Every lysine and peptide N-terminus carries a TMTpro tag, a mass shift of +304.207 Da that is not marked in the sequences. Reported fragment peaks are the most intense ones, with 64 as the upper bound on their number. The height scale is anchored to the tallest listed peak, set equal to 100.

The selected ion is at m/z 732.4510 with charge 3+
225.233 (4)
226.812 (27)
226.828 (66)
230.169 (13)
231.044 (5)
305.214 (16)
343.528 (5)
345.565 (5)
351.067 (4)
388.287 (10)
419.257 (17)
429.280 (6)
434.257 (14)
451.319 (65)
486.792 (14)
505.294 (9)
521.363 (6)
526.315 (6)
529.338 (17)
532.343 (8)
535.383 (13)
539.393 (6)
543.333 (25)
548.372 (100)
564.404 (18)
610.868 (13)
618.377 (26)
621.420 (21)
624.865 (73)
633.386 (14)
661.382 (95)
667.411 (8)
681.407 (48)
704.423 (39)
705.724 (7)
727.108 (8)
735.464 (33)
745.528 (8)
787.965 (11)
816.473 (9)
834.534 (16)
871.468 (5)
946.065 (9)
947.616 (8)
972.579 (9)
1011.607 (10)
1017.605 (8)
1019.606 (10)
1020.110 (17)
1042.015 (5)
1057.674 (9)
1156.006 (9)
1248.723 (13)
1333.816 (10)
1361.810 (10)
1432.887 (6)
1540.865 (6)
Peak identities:
451.319 → y1
564.404 → y2
621.420 → y3
735.464 → y4
834.534 → y5
947.616 → y6
434.257 → b1
972.579 → b6
486.792 → b6^2
543.333 → b7^2
1248.723 → b8
624.865 → b8^2
1361.810 → b9
681.407 → b9^2
787.965 → b11^2
816.473 → b12^2
1333.816 → a9
305.214 → whole tag
Top candidate: ERVPVSIYLVNGIK, probability 99%
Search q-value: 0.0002; Measured neutral mass: 2194.331 Da; Residues whose order the peaks leave open: R2-S6

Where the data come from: Proteolysis: trypsin. Instrument = Orbitrap Fusion Lumos.